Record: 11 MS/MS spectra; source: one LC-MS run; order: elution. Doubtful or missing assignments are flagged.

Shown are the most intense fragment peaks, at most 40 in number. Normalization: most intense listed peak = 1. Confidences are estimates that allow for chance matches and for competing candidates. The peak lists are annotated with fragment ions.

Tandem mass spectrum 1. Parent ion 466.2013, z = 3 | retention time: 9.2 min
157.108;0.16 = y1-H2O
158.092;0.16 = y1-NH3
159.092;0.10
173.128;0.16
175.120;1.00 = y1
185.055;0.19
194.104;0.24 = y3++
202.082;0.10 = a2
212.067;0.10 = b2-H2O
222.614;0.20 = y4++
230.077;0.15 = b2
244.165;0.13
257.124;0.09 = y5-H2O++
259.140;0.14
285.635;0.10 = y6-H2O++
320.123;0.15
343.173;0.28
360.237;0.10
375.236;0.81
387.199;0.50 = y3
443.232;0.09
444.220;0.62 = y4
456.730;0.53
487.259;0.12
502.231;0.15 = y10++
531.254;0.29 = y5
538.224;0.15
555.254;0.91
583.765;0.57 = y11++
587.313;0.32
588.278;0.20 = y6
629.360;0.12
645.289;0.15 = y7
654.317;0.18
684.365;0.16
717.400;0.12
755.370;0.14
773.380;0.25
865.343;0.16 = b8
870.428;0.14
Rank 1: DNYRDSGGSGPDR picked at isotope +1 (99%)
Molecular formula: C54H82N20O24
Theoretical neutral mass: 1394.5811 Da
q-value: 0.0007

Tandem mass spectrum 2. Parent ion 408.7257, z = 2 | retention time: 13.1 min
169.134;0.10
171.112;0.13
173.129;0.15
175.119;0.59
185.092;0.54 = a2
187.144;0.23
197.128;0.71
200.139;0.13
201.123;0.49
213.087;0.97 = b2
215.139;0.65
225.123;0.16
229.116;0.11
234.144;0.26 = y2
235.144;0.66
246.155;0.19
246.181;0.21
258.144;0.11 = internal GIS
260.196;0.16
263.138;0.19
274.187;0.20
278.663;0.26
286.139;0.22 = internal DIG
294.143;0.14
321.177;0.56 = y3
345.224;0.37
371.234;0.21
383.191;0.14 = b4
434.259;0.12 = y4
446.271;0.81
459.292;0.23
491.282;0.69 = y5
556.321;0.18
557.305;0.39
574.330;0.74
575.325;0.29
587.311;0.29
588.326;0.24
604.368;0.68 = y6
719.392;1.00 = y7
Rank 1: PDIGISSK (99%)
Molecular formula: C35H61N9O13
Theoretical neutral mass: 815.4389 Da
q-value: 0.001

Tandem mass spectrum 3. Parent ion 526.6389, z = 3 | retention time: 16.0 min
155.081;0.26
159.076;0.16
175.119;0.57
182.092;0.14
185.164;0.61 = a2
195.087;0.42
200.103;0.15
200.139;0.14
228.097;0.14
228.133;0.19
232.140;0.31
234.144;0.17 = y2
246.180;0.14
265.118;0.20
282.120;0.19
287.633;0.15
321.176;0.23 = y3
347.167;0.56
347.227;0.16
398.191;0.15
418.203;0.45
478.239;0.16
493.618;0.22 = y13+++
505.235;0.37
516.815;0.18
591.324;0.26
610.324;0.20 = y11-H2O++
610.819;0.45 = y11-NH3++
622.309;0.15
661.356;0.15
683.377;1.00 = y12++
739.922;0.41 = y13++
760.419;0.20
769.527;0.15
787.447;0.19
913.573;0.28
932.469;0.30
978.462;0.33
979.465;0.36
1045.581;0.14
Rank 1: VLKQVH[Carbamidomethyl]PDIGISSK (25%); alternatively VLK[Carbamidomethyl]QVHPDIGISSK (5%); alternatively VLKQVHPD[Carbamidomethyl]IGISSK (5%); alternatively something unlisted (65%)
The fragments leave the site open.

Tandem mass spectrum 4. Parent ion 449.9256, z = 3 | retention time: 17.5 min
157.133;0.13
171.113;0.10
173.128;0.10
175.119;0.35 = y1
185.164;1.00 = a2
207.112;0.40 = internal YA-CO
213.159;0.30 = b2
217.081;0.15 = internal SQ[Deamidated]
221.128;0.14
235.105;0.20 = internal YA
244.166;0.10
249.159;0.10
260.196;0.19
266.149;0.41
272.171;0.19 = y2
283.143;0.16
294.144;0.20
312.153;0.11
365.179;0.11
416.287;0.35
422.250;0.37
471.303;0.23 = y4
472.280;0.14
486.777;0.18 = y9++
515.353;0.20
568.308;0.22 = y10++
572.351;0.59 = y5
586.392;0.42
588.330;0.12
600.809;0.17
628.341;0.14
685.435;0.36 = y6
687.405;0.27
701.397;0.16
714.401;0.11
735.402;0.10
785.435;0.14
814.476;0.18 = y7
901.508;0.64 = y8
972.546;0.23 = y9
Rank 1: VIYASQ[Deamidated]LTAKPR (99%)
Molecular formula: C61H102N16O18
Theoretical neutral mass: 1346.7558 Da
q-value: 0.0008

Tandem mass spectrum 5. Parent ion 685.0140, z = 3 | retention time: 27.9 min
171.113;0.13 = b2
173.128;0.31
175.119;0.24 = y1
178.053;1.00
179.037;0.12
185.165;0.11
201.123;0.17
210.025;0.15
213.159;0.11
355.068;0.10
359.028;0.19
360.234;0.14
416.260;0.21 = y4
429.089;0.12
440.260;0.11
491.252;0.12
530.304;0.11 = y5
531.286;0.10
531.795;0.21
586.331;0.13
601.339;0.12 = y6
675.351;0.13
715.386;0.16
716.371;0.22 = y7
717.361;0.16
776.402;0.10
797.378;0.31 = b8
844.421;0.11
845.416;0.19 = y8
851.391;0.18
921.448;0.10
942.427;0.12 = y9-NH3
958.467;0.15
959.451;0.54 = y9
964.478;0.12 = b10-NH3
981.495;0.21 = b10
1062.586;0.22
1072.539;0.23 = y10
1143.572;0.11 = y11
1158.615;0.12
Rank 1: IGANEPSQLAINEN[Deamidated]ANGLAR (55%); alternatively IGANEPSQLAIN[Deamidated]ENANGLAR (25%); alternatively IGANEPSQLAINENAN[Deamidated]GLAR (10%)
The fragments leave the site open.

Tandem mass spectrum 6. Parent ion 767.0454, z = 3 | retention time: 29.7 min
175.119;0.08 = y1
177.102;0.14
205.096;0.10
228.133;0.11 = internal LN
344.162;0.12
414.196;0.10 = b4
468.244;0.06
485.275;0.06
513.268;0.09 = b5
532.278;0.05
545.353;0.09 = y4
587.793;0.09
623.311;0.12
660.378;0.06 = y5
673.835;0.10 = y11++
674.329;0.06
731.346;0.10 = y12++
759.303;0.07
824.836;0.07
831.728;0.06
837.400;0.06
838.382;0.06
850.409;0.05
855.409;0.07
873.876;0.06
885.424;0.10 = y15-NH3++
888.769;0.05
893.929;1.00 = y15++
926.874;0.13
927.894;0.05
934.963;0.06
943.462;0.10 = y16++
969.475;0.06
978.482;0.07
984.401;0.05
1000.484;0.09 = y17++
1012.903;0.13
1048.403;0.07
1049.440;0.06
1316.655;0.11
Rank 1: ADLNVPLDDNQ[Deamidated]NITDDTRIR (45%); alternatively ADLNVPLDDNQN[Deamidated]ITDDTRIR (25%); alternatively ADLNVPLDDN[Deamidated]QNITDDTRIR (20%)
The fragments leave the site open.

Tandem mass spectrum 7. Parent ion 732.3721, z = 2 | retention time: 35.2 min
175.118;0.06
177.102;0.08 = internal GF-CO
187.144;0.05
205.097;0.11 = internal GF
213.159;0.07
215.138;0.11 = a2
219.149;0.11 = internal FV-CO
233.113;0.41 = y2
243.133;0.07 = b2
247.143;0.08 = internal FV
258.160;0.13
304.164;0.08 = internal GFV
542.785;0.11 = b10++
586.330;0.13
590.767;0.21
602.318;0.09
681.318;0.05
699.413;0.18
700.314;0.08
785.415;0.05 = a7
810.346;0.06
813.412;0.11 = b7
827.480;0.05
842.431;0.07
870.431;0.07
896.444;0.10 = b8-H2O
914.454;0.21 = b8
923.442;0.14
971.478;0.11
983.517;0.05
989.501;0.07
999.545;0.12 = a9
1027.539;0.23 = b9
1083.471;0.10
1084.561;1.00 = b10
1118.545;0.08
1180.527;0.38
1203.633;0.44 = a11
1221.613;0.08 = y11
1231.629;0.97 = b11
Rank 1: LEGERDITLGFVD (99%)
Molecular formula: C64H102N16O23
Theoretical neutral mass: 1462.7304 Da
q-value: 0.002

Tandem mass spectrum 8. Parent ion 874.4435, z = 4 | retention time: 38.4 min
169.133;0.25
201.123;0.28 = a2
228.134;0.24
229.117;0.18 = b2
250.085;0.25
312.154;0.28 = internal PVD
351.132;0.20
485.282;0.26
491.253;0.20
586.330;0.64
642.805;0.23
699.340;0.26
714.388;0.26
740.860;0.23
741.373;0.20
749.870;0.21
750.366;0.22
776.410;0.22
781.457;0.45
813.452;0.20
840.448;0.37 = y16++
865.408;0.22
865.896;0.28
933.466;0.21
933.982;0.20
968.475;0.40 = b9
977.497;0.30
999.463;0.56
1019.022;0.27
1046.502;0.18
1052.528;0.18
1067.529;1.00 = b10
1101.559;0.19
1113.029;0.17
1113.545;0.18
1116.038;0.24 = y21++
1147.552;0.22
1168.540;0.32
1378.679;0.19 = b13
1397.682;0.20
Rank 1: DLLSSDHTVVPVDYSDASSGFDNSTNKGIIIVK picked at isotope +1 (60%); alternatively something unlisted (40%)

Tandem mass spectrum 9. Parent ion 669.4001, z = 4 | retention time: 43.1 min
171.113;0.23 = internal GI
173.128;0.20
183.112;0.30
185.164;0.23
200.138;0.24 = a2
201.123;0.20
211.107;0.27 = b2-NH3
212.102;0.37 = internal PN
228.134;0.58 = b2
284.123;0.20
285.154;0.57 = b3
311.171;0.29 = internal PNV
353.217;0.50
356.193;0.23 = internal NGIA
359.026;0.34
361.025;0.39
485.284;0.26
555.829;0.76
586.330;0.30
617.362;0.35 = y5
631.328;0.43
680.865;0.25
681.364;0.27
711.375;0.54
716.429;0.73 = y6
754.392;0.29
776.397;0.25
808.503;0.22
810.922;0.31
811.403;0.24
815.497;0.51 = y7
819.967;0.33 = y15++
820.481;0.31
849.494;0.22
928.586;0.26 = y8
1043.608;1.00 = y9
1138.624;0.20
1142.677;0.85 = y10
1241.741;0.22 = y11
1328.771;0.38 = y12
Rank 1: LNGIALRVPTPNVSVVDLVVNVEKK picked at isotope +1 (90%)
Molecular formula: C120H209N33O35
Theoretical neutral mass: 2672.5589 Da
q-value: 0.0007

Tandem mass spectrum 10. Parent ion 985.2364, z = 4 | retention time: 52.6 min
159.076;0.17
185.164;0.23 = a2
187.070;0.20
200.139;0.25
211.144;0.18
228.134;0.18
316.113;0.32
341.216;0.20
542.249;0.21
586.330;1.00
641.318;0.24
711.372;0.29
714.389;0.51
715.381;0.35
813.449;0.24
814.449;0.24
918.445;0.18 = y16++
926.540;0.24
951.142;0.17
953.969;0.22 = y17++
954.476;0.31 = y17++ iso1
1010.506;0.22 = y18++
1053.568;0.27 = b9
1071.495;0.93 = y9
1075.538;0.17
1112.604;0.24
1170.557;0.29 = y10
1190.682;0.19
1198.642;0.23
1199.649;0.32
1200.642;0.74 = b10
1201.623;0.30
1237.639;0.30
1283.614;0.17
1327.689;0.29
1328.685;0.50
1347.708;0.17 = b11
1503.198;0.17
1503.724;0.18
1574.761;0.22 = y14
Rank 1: LVLNRNIDN[Deamidated]FFAENEQLAFNPGHIVPGLYYSEDK (35%); alternatively LVLNRN[Deamidated]IDNFFAENEQLAFNPGHIVPGLYYSEDK (25%); alternatively LVLN[Deamidated]RNIDNFFAENEQLAFNPGHIVPGLYYSEDK (25%); alternatively something unlisted (15%)
The fragments leave the site open.

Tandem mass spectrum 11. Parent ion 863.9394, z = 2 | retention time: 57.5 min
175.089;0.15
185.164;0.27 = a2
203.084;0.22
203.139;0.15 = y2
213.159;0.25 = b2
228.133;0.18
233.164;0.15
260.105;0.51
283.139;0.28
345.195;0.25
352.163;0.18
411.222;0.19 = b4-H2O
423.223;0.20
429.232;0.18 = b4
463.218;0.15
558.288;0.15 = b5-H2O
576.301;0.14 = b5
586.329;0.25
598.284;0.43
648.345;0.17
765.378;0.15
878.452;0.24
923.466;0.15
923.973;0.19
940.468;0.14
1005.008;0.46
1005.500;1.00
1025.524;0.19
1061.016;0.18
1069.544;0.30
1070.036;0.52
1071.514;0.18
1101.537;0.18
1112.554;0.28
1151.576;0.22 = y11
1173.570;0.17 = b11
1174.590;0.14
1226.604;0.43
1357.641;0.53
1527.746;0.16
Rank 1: IVDTFPGQSIDFFGAL (90%)
Molecular formula: C82H119N17O24
Theoretical neutral mass: 1725.8614 Da
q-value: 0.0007

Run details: Organism: Nicotiana benthamiana. The sample: material: leaf; treatment: vehicle (DMSO). For digestion, trypsin was used. The peptide ions were fragmented by HCD; the mass spectrometer was Q Exactive.